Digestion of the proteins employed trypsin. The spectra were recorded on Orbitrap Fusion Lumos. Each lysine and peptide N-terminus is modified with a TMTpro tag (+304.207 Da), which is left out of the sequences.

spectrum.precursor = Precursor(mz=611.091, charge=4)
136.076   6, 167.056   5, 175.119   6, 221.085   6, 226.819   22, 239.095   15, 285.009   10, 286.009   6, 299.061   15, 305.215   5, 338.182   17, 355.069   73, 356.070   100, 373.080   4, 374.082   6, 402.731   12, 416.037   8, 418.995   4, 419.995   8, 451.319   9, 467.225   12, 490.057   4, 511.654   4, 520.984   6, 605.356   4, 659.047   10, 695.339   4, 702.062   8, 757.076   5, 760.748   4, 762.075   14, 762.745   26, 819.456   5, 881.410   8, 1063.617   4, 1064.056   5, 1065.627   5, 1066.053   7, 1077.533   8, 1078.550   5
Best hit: LRDDKQPVWLDEYR
P(correct): 99%
Mods: only the fixed ones
Monoisotopic mass: 2440.3360 Da
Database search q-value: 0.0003
Precursor neutral mass: 2440.335 Da
Residues the ladder does not order: L1-D4, K5-Q6, P7-V8, L10-D11
Peak labels:
imm Y	136.076
y1	175.119
whole tag	305.215
y2	338.182
b4^2+	402.731
y3	467.225
b8^3+	520.984
b11^3+	659.047
y5	695.339
b12^3+	702.062
y10^2+	819.456
y6	881.410
y8	1077.533